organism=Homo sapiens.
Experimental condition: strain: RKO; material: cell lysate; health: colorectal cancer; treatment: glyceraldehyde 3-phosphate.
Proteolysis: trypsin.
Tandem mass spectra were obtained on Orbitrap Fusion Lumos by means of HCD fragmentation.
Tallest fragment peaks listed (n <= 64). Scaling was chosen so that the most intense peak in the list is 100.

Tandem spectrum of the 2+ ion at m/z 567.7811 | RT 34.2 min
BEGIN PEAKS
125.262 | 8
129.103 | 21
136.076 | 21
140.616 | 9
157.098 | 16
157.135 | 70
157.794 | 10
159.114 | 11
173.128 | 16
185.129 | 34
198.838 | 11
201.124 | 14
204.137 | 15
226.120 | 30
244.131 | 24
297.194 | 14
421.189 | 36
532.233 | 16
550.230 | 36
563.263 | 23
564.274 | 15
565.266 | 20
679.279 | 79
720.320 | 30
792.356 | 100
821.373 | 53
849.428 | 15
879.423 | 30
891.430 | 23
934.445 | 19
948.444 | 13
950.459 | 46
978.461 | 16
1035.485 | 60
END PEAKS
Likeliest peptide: VGSVLQ[Deamidated]EGC[Carbamidomethyl]GK
Confidence: 0.99
Modifications: deamidation on Q6 and carbamidomethylation on C9; Formula: C46H79N13O18S; Monoisotopic mass: 1133.5387 Da; Mass error: +7.9 ppm; Share of listed intensity explained: 48%; Bonds covered: 8 of 10; From protein: Succinate dehydrogenase [ubiquinone] flavoprotein subunit, mitochondrial (SDHA, P31040); Protein's organism: Homo sapiens; Stretches of unproven order: G8-C9, G10-K11
What each peak is:
- 129.103: a2
- 157.098: b2
- 204.137: y2
- 226.120: b3-H2O
- 244.131: b3
- 421.189: y4
- 550.230: y5
- 679.279: y6
- 792.356: y7
- 891.430: y8
- 978.461: y9
- 1035.485: y10